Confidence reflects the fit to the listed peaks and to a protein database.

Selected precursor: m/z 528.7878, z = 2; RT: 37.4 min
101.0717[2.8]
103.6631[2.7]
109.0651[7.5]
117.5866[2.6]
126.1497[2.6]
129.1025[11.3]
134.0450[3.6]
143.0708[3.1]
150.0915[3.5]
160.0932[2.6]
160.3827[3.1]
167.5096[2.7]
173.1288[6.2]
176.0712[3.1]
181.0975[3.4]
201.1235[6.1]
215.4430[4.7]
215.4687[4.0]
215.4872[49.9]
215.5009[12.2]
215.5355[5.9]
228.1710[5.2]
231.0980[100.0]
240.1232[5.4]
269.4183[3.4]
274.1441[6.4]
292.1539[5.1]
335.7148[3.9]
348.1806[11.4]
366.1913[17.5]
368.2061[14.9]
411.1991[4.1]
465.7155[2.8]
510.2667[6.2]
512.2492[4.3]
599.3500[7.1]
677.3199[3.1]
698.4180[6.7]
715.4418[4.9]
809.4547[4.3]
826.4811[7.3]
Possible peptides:
#1 VTVKGNVQPD	almost certain, 99%
Mods: none
Share of listed intensity explained: 39%
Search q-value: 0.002
Neutral mass: 1055.561 Da
Peptide ends: one end was not made by the enzyme
What each peak is: immonium Q at 101.0717 | y(1) at 134.0450 | a(2) at 173.1288 | b(2) at 201.1235 | y(2) at 231.0980 | b(6) at 599.3500 | b(7) at 698.4180 | b(8)-NH3 at 809.4547 | b(8) at 826.4811

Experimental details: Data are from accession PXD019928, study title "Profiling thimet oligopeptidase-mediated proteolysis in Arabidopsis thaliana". Organism: Arabidopsis thaliana. Conditions of this sample: strain: Col-0; material: leaf (rosette); genotype: wild type; time: 6 weeks; extract: TCA/acetone extract, SCX peptide enrichment. Digestion was done with trypsin. MS used: Q Exactive HF-X.